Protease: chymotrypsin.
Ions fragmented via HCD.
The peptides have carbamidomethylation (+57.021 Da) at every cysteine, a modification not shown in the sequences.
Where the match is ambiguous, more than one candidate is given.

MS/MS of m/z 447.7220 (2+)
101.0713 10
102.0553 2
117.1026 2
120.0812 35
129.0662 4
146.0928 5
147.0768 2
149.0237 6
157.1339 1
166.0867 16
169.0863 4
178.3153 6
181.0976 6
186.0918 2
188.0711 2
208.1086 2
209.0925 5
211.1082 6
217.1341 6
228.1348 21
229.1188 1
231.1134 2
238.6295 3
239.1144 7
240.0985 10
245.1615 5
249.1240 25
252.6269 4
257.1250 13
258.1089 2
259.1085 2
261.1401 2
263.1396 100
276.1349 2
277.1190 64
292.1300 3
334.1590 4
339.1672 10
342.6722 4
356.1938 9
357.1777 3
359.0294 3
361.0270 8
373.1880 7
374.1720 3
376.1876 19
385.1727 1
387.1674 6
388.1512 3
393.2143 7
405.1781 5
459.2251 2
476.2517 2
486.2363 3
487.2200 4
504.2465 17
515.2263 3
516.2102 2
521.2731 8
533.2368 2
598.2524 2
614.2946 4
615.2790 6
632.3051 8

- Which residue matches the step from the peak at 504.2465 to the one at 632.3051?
  Taking the difference yields 128.0586, in agreement with glutamine (Q), residue mass 128.0586.

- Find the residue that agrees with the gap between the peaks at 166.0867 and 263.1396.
  The gap equals 97.0529 and corresponds to proline (P), which has a residue mass of 97.0528.

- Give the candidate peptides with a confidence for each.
  - FEVQQPF [0.99]

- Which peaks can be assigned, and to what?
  {"166.0867": "y1+", "263.1396": "y2+", "277.1190": "b2+", "376.1876": "b3+", "504.2465": "b4+", "632.3051": "b5+", "373.1880": "y3-H2O+", "374.1720": "y3-NH3+", "259.1085": "b2-H2O+", "486.2363": "b4-H2O+", "487.2200": "b4-NH3+", "614.2946": "b5-H2O+", "615.2790": "b5-NH3+", "249.1240": "a2+", "476.2517": "a4+", "211.1082": "internal EV-H2O", "228.1348": "internal VQ", "229.1188": "internal EV", "257.1250": "internal QQ", "339.1672": "internal EVQ-H2O", "356.1938": "internal VQQ", "357.1777": "internal EVQ", "101.0713": "immonium Q", "102.0553": "immonium E", "120.0812": "immonium F"}

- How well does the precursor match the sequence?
  Theoretical m/z = 447.7214, thus error = +1.3 ppm.

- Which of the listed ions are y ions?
  y1 and y2.

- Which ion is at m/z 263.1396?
  It is y2+ at m/z 263.1396: the last 2 residues (PF), charge 1+.